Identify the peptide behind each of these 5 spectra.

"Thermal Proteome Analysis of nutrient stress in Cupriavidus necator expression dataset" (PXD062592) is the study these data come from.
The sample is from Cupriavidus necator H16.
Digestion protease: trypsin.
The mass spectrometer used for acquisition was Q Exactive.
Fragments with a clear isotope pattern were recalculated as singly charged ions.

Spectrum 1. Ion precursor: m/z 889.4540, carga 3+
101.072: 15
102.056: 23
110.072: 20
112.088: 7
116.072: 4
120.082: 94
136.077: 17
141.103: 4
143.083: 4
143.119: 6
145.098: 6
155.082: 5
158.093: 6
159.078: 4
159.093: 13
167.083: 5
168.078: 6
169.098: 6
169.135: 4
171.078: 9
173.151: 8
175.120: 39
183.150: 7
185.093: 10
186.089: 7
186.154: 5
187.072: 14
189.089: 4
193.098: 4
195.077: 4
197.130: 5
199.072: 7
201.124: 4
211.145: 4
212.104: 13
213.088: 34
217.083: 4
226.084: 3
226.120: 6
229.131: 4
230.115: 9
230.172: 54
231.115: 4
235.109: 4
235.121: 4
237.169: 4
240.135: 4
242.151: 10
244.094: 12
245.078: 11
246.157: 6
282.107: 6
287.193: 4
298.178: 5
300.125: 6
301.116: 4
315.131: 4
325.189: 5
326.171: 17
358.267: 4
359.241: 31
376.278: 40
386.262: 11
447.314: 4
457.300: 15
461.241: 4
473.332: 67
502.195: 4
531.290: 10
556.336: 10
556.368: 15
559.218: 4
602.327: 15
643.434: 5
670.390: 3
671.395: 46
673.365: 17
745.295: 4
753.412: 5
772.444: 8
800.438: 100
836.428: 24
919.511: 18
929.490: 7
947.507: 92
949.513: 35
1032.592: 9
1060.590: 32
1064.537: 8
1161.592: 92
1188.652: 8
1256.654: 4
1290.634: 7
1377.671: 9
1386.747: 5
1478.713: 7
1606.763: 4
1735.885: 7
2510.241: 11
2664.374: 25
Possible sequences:
  [+229.1629]-GVAVDEFLQTSEPDIYAAGDIAR: 99%
Molecular formula: C115[13C]4H185N28[15N]O40 | Theoretical neutral mass: 2665.3438 Da | Precursor error: -1.4 ppm | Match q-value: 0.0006 | Observed mass: 2665.340 Da
Ion assignments: {"y1": 175.120, "y2": 246.157, "y3": 359.241, "y5": 531.290, "y6": 602.327, "y7": 673.365, "y8": 836.428, "y9": 949.513, "y10": 1064.537, "y11": 1161.592, "y12": 1290.634, "y13": 1377.671, "y14": 1478.713, "y15": 1606.763, "b1": 287.193, "b2": 386.262, "b3": 457.300, "b4": 556.368, "b5": 671.395, "b6": 800.438, "b7": 947.507, "b8": 1060.590, "b9": 1188.652, "y1-NH3": 158.093, "y2-NH3": 229.131, "b7-H2O": 929.490, "a2": 358.267, "a6": 772.444, "a7": 919.511, "a8": 1032.592, "int(AA)": 143.083, "int(TS-H2O)": 171.078, "int(PD-CO)": 185.093, "int(TS)": 189.089, "int(SE-H2O)": 199.072, "int(QT-H2O)": 212.104, "int(PD)": 213.088, "int(SE)": 217.083, "int(QT)": 230.115, "int(YA)": 235.109, "int(LQ)": 242.151, "int(AGD)": 244.094, "int(DE)": 245.078, "int(AAGD)": 315.131, "int(PDI)": 326.171, "Imm-Q": 101.072, "Imm-E": 102.056, "Imm-R-NH3": 112.088, "Imm-F": 120.082, "Imm-Y": 136.077, "whole tag": 230.172}

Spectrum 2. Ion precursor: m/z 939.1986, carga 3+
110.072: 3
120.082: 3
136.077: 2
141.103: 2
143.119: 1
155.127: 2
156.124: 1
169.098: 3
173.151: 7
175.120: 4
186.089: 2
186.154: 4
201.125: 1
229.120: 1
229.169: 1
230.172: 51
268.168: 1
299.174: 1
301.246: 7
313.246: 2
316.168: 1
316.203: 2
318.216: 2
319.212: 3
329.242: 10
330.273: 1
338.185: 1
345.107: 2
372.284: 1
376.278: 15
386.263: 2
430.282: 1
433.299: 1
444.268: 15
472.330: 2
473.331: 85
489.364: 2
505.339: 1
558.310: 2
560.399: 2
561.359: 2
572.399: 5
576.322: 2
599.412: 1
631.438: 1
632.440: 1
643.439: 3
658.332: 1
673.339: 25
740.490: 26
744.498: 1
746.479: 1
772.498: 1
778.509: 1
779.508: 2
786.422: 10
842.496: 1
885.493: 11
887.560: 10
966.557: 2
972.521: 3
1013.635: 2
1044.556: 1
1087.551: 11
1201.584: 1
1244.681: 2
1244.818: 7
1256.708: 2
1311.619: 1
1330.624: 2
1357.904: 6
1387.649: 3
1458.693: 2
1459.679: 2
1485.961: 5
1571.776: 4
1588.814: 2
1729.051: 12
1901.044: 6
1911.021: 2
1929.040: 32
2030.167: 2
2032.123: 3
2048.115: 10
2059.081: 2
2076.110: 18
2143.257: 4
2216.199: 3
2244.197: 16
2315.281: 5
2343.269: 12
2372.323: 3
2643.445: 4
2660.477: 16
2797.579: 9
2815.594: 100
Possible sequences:
  [+229.1629]-VDNDLVSDNEGALK[+229.1629]FPAVPK[+229.1629]: 99%
Molecular formula: C118[13C]12H210N27[15N]3O38 | Theoretical neutral mass: 2814.5736 Da | Precursor error: +0.1 ppm | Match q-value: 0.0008 | Observed mass: 2814.574 Da
Ion assignments: {"y1": 376.278, "y2": 473.331, "y3": 572.399, "y4": 643.439, "y5": 740.490, "y6": 887.560, "y7": 1244.818, "y8": 1357.904, "y10": 1485.961, "y12": 1729.051, "y15": 2030.167, "y16": 2143.257, "y18": 2372.323, "b1": 329.242, "b2": 444.268, "b3": 558.310, "b4": 673.339, "b5": 786.422, "b6": 885.493, "b7": 972.521, "b8": 1087.551, "b9": 1201.584, "b10": 1330.624, "b11": 1387.649, "b12": 1458.693, "b13": 1571.776, "b14": 1929.040, "b15": 2076.110, "b17": 2244.197, "b18": 2343.269, "b14-H2O": 1911.021, "b15-NH3": 2059.081, "a1": 301.246, "a14": 1901.044, "a15": 2048.115, "a17": 2216.199, "a18": 2315.281, "p": 2815.594, "int(PA-CO)": 141.103, "int(PA)": 169.098, "int(DL-CO)": 201.125, "int(DL)": 229.120, "int(PAV)": 268.168, "int(FPA)": 316.168, "int(DND)": 345.107, "int(K[+229.1629]F)": 505.339, "int(GALK[+229.1629])": 599.412, "Imm-F": 120.082, "whole tag": 230.172}

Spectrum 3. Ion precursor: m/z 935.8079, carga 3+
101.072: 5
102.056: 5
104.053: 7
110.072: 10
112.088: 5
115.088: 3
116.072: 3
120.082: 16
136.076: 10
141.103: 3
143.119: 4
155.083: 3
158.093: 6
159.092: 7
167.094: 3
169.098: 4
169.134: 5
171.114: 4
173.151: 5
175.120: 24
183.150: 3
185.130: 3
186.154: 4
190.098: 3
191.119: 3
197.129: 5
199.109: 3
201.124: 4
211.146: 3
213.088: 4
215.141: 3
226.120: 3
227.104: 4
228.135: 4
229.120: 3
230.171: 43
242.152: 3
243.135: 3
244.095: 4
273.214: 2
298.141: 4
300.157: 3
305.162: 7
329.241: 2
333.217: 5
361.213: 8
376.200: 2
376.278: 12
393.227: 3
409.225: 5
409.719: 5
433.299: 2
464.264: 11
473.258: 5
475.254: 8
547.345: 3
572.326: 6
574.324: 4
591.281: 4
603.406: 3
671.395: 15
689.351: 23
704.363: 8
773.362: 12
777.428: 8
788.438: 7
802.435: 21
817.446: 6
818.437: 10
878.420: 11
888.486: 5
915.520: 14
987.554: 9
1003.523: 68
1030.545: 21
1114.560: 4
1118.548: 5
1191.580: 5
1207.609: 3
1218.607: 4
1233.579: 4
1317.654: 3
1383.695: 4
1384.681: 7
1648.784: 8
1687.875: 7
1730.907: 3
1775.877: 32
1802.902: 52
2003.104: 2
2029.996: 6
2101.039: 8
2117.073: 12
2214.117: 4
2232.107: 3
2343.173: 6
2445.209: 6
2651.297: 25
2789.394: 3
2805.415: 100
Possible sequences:
  [+229.1629]-MNVDLLDMGVVRDDPEALEAAFR: 99%
Molecular formula: C118[13C]4H198N31[15N]O39S2 | Theoretical neutral mass: 2804.4040 Da | Precursor error: -0.8 ppm | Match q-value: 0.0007 | Observed mass: 2804.402 Da
Ion assignments: {"y1": 175.120, "y3": 393.227, "y4": 464.264, "y7": 777.428, "y9": 1003.523, "y10": 1118.548, "y11": 1233.579, "y16": 1775.877, "y19": 2117.073, "y20": 2232.107, "y22": 2445.209, "b1": 361.213, "b2": 475.254, "b3": 574.324, "b4": 689.351, "b5": 802.435, "b6": 915.520, "b7": 1030.545, "b9": 1218.607, "b13": 1687.875, "b14": 1802.902, "y1-NH3": 158.093, "y2-NH3": 305.162, "y3-NH3": 376.200, "a1": 333.217, "p": 2805.415, "int(AL)": 185.130, "int(PE-CO)": 199.109, "int(DL-CO)": 201.124, "int(DP)": 213.088, "int(LE-CO)": 215.141, "int(PE)": 227.104, "int(DL)": 229.120, "int(LE)": 243.135, "int(PEA)": 298.141, "Imm-E": 102.056, "Imm-M": 104.053, "Imm-R-NH3": 112.088, "Imm-F": 120.082, "whole tag": 230.171}

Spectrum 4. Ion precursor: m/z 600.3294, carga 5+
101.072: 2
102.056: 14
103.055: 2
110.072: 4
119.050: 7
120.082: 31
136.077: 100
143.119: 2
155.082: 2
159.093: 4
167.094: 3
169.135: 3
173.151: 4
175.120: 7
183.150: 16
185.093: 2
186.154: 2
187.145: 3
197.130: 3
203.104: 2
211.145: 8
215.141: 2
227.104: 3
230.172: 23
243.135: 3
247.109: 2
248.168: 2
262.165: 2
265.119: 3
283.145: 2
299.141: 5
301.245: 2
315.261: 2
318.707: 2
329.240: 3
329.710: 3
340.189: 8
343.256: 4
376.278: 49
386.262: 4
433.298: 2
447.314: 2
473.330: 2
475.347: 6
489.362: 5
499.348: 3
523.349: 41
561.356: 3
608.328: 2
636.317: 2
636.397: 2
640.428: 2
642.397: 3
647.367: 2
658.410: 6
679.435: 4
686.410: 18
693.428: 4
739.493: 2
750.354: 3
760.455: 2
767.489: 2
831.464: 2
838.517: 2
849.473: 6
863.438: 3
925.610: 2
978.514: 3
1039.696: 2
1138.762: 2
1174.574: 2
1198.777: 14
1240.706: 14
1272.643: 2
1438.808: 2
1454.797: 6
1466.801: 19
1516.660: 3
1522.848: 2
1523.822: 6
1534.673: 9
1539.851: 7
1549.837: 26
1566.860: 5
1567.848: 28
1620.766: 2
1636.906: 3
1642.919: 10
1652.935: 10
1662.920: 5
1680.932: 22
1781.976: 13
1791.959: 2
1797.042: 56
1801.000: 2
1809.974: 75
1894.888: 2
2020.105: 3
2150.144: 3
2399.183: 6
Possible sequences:
  [+229.1629]-VGHIGLYRDPETLEPIEYYFK[+229.1629]: 99%
Molecular formula: C136[13C]8H215N29[15N]2O38 | Theoretical neutral mass: 2996.6053 Da | Precursor error: +1.8 ppm | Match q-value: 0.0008 | Observed mass: 2996.611 Da
Ion assignments: {"y1": 376.278, "y2": 523.349, "y3": 686.410, "y4": 849.473, "y5": 978.514, "b1": 329.240, "b2": 386.262, "b3^2": 262.165, "b4^2": 318.707, "b5": 693.428, "b9": 1240.706, "b11": 1466.801, "b12": 1567.848, "b13": 1680.932, "b14": 1809.974, "b16": 2020.105, "y4-H2O": 831.464, "b12-H2O": 1549.837, "b13-H2O": 1662.920, "b14-H2O": 1791.959, "a1": 301.245, "a11": 1438.808, "a12": 1539.851, "a13": 1652.935, "a14": 1781.976, "int(PI-CO)": 183.150, "int(TL-CO)": 187.145, "int(TL-H2O)": 197.130, "int(PI)": 211.145, "int(TL)": 215.141, "int(PE)": 227.104, "int(LE)": 243.135, "int(LEP)": 340.189, "Imm-E": 102.056, "Imm-H": 110.072, "Imm-F": 120.082, "Imm-Y": 136.077, "whole tag": 230.172}

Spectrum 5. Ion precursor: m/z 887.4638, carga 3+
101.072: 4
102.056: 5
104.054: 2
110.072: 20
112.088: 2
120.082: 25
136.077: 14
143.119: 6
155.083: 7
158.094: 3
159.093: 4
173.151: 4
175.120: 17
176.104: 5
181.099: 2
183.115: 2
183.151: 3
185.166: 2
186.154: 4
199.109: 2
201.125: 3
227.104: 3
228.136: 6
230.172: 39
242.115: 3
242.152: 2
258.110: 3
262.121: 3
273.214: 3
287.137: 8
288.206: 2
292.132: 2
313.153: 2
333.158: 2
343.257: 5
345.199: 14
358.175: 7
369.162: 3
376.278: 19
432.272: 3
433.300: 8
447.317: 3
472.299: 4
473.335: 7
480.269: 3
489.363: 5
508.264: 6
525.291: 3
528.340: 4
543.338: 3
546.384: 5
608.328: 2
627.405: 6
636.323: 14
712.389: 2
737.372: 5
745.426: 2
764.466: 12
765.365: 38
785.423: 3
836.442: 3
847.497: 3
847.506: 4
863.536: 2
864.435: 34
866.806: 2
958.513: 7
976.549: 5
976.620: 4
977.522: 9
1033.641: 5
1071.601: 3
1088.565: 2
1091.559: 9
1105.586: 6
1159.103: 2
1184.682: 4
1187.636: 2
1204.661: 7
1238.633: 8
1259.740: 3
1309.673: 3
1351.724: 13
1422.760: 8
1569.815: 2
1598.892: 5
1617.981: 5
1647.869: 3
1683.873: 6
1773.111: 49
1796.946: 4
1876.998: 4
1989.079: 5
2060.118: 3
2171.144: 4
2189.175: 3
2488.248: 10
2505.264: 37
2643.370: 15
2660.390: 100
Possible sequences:
  [+229.1629]-DYQEVINFAFVEEK[+229.1629]WER: 99%
Molecular formula: C118[13C]8H184N26[15N]2O35 | Theoretical neutral mass: 2659.3688 Da | Precursor error: +0.3 ppm | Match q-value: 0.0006 | Observed mass: 2659.370 Da
Ion assignments: {"y1": 175.120, "y4": 847.497, "y5": 976.549, "y6": 1105.586, "y7": 1204.661, "y8": 1351.724, "y9": 1422.760, "y10": 1569.815, "y10^2": 785.423, "y11": 1683.873, "y12": 1796.946, "b1": 345.199, "b2": 508.264, "b3": 636.323, "b4": 765.365, "b5": 864.435, "b6": 977.522, "b7": 1091.559, "b8": 1238.633, "b9": 1309.673, "b14": 2171.144, "y1-NH3": 158.094, "y2-NH3": 287.137, "y6-NH3": 1088.565, "y7-NH3": 1187.636, "a2": 480.269, "a3": 608.328, "a4": 737.372, "a5": 836.442, "p": 2660.390, "int(NFA)": 333.158, "Imm-Q": 101.072, "Imm-E": 102.056, "Imm-R-NH3": 112.088, "Imm-F": 120.082, "Imm-Y": 136.077, "Imm-W": 159.093, "whole tag": 230.172}